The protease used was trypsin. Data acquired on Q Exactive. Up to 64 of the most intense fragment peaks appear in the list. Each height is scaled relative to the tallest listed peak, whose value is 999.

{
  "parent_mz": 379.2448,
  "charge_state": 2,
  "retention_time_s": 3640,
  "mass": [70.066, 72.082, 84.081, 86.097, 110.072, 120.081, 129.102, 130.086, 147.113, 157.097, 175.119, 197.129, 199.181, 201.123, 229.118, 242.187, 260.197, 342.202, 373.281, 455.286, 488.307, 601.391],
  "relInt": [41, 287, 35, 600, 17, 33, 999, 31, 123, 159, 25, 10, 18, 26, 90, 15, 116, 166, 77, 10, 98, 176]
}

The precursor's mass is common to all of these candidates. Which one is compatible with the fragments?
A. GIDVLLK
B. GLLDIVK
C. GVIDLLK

GVIDLLK, labeled C. Matched b and y ions by option: 3 for A, 1 for B and 6 for C.

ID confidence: 99%
Matched peaks: 129.10 -> a2; 86.10 -> imm(L/I); 72.08 -> imm(V); 601.39 -> y5; 342.20 -> internal IDL; 157.10 -> b2; 147.11 -> y1; 260.20 -> y2; 488.31 -> y4; 229.12 -> internal ID; 373.28 -> y3; 84.08 -> imm(K-17); 130.09 -> y1-17; 201.12 -> internal ID-28; 242.19 -> a3; 455.29 -> internal IDLL